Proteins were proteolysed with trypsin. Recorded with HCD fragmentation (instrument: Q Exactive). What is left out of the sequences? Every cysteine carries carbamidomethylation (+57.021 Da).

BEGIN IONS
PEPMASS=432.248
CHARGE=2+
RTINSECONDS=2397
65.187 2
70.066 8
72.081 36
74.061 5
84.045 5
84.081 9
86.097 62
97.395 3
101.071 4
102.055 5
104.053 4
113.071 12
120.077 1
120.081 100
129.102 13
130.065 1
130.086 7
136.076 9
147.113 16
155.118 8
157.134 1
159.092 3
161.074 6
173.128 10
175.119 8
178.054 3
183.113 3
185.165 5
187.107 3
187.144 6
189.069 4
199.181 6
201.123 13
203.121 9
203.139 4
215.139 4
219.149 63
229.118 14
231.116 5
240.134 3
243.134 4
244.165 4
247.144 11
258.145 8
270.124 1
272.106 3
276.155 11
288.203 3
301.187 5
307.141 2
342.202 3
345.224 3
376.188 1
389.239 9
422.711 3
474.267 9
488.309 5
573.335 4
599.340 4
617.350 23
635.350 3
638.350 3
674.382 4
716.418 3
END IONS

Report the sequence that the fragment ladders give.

The uncharged mass of the precursor at m/z 432.248 (2+) is 862.481 Da.

y ladder from the C-terminus, baseline water + proton = 19.018:
y1 147.113: +128.095 = K
y2 276.155: +129.042 = E
y3 389.239: +113.084 = L/I
y4 488.309: +99.070 = V
y5 617.350: +129.041 = E
y6 716.418: +99.068 = V
Delta (MH+ - last y): 147.07 = F

In the b series, reading runs from the N-terminus and begins at a proton (1.007):
b2 247.144: +246.137 = a gap, perhaps F + V
b3 376.188: +129.044 = E

Peptide matched to the spectrum: FVEVIEK, computed mass 862.480 Da. The steps do not tell L from I, so the letters chosen there are not shown by the ladders.

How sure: 0.99
Ions assigned: 120.081 -> imm F, 219.149 -> a2, 86.097 -> imm L/I, 72.081 -> imm V, 617.350 -> y5, 147.113 -> y1, 229.118 -> int VE, 129.102 -> y1-H2O, 201.123 -> int VE-CO, 276.155 -> y2, 247.144 -> b2, 84.081 -> imm K-NH3, 389.239 -> y3, 258.145 -> y2-H2O, 130.086 -> y1-NH3, 84.045 -> imm E-H2O, 488.309 -> y4, 102.055 -> imm E, 599.340 -> y5-H2O, 215.139 -> int IE-CO, 243.134 -> int IE, 716.418 -> y6, 342.202 -> int EVI, 376.188 -> b3